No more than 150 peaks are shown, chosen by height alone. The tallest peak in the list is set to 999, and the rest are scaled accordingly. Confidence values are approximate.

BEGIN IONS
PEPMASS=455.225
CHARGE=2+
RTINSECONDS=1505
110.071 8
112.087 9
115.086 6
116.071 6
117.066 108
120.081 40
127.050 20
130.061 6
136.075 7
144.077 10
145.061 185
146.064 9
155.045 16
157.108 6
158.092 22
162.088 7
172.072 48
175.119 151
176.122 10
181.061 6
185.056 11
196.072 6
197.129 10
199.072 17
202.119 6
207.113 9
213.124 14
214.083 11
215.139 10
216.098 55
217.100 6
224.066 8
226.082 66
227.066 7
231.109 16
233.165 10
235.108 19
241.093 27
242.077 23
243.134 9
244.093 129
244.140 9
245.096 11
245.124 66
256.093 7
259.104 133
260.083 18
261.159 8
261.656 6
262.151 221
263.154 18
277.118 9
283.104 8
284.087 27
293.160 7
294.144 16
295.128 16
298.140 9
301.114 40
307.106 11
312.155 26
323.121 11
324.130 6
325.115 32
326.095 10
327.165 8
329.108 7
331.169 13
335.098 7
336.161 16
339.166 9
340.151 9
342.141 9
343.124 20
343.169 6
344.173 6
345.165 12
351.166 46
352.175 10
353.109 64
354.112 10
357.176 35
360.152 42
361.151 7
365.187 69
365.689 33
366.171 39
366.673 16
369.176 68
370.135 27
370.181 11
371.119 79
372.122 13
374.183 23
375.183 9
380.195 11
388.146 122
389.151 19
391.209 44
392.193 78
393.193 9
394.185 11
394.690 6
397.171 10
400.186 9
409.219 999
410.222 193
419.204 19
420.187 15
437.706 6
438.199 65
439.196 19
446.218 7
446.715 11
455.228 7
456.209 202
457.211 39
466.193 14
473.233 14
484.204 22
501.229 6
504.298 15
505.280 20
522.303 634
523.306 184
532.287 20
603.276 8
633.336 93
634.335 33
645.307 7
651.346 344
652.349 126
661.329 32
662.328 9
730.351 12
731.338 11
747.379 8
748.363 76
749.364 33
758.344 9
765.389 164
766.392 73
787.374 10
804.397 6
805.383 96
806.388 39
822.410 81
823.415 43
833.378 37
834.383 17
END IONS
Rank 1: SGNEIFSR - 0.99
Bond coverage: 7 of 7
Stretches of unproven order: none
Fragment annotation:
112.087	immonium R-NH3
117.066	a2
120.081	immonium F
127.050	b2-H2O
144.077	internal GN-CO
145.061	b2
146.064	b2 13C
157.108	y1-H2O
158.092	y1-NH3
172.072	internal GN
175.119	y1
176.122	y1 13C
207.113	internal FS-CO
215.139	internal EI-CO
216.098	internal NE-CO
217.100	internal NE-CO 13C
226.082	internal NE-H2O
231.109	a3
233.165	internal IF-CO
235.108	internal FS
241.093	b3-H2O
242.077	b3-NH3
243.134	internal EI
244.093	internal NE
244.140	y2-H2O
245.096	internal NE 13C
245.124	y2-NH3
259.104	b3
261.159	internal IF
261.656	y4^2
262.151	y2
263.154	y2 13C
283.104	internal GNE-H2O
301.114	internal GNE
339.166	internal NEI-H2O
357.176	internal NEI
360.152	a4
370.135	b4-H2O
371.119	b4-NH3
372.122	b4-NH3 13C
388.146	b4
389.151	b4 13C
391.209	y3-H2O
392.193	y3-NH3
393.193	y3-NH3 13C
409.219	y3
410.222	y3 13C
446.218	parent-H2O^2
446.715	parent-NH3^2
455.228	parent^2
473.233	a5
484.204	b5-NH3
501.229	b5
504.298	y4-H2O
505.280	y4-NH3
522.303	y4
523.306	y4 13C
633.336	y5-H2O
634.335	y5-H2O 13C
651.346	y5
652.349	y5 13C
747.379	y6-H2O
748.363	y6-NH3
749.364	y6-NH3 13C
765.389	y6
766.392	y6 13C
804.397	y7-H2O
805.383	y7-NH3
806.388	y7-NH3 13C
822.410	y7
823.415	y7 13C

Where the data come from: The sample: run type: standard. Precursors were fragmented using HCD. These are synthetic peptides, not a digest.